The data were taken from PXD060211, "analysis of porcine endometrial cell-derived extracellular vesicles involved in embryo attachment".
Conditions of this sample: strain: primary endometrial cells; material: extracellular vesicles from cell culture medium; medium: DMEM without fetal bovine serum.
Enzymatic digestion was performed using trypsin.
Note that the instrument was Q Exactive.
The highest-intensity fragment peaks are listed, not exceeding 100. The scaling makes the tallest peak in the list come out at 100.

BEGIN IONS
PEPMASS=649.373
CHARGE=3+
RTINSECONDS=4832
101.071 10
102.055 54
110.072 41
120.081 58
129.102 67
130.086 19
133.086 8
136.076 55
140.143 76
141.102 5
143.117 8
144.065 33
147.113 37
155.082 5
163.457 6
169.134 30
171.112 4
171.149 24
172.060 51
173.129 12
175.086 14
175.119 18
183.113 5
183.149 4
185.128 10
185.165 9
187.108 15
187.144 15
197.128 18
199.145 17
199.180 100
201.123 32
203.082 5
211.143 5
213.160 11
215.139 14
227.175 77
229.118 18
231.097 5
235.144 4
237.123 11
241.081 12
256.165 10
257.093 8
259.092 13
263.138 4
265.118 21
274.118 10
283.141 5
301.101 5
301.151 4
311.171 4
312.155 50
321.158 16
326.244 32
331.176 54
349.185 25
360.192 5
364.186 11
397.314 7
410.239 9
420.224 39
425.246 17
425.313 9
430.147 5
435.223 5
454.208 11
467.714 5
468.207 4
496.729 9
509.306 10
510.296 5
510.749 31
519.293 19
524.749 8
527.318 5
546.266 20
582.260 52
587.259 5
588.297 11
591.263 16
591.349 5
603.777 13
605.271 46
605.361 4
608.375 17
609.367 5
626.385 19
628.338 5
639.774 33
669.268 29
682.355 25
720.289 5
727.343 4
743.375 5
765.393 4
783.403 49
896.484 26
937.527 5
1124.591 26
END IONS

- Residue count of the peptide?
  It contains 17 residues.

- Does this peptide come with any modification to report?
  Reportable modification: yes; oxidation on W16.

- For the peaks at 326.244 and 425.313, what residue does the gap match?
  A gap of 99.069 fits valine (V), residue mass 99.068.

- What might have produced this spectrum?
  * LLVVSNPVDILTYVAW(ox)K (0.90)

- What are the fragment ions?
  129.102 [y1-H2O], 130.086 [y1-NH3], 136.076 [Imm-Y], 147.113 [y1], 199.180 [a2], 227.175 [b2], 283.141 [internal VSN-H2O], 301.151 [internal VSN], 311.171 [internal NPV], 312.155 [internal PVD], 326.244 [b3], 331.176 [y2-H2O], 349.185 [y2], 364.186 [internal TYV], 397.314 [a4], 420.224 [y3], 425.313 [b4], 435.223 [internal TYVA], 519.293 [y4], 608.375 [b6-H2O], 609.367 [b6-NH3], 626.385 [b6], 682.355 [y5], 765.393 [y6-H2O], 783.403 [y6], 896.484 [y7], 937.527 [b9], 1124.591 [y9]

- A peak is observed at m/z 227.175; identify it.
  The ion observed at m/z 227.175 is b2. It represents the first 2 residues (LL), charge 1+.

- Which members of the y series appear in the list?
  y1, y2, y3, y4, y5, y6, y7 and y9.